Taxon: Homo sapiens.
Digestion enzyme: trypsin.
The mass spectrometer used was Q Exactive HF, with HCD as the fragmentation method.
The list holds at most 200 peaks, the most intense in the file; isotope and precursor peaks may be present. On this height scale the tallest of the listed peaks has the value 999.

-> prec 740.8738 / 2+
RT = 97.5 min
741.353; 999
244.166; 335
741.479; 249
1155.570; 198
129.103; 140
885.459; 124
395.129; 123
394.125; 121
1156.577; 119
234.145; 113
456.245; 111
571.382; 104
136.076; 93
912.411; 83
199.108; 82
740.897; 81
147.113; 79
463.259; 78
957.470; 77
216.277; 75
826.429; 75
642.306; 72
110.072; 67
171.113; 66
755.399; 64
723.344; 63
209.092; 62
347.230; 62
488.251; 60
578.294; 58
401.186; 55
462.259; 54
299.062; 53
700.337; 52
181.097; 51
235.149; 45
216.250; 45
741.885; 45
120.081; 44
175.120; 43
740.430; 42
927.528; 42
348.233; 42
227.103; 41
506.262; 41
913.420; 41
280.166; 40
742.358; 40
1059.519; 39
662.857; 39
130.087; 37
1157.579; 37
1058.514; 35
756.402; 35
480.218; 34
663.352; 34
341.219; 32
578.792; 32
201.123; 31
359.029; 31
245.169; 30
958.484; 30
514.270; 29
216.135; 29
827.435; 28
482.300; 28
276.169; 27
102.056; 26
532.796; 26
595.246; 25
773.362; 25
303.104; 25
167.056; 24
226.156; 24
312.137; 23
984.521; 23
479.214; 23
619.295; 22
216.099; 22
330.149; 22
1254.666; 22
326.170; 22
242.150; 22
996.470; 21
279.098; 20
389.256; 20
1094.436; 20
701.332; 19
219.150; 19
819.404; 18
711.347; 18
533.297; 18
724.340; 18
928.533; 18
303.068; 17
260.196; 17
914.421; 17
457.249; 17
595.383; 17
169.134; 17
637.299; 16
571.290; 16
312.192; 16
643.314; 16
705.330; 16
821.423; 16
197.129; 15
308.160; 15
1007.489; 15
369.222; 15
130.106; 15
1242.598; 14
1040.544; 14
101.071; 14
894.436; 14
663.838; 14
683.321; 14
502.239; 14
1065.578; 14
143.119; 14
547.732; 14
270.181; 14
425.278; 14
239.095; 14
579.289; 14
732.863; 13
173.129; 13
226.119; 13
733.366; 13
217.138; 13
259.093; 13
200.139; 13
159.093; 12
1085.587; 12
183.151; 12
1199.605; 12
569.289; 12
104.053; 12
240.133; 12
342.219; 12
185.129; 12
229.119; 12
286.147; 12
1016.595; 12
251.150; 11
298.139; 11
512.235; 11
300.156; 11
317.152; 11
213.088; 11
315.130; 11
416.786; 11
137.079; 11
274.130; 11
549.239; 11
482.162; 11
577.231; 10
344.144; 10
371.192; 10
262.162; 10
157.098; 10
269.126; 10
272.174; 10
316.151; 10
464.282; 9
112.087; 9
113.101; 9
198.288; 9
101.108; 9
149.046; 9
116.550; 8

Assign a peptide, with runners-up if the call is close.
EPVPTMALGEPDPK
Probability: 0.99

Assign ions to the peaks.
y1 (147.113), y2 (244.166), y4 (456.245), y6 (642.306), y7 (755.399), y8 (826.429), y9 (957.470), y10 (1058.514), y11 (1155.570), y11²⁺ (578.294), b2 (227.103), b3 (326.170), y1-H2O (129.103), y1-NH3 (130.087), y2-H2O (226.156), y11-H2O²⁺ (569.289), b2-H2O (209.092), b3-H2O (308.160), b5-H2O (506.262), b6-H2O (637.299), b8-H2O (821.423), b10-H2O (1007.489), a1 (102.056), a2 (199.108), int. ALG (242.150), int. LGE (300.156), int. PTM-H2O (312.137), int. PTM (330.149), int. ALGE (371.192), int. PTMA (401.186), int. PTMAL (514.270), int. PTMALG (571.290), immonium K (101.108), immonium M (104.053), y1-H2O isotope (130.106), y2 isotope (245.169), y4 isotope (457.249), y11²⁺ isotope (578.792), y11²⁺ 2nd isotope (579.289), y6 isotope (643.314), y7 isotope (756.402), y8 isotope (827.435), y10 isotope (1059.519), y11 isotope (1156.577), y11 2nd isotope (1157.579)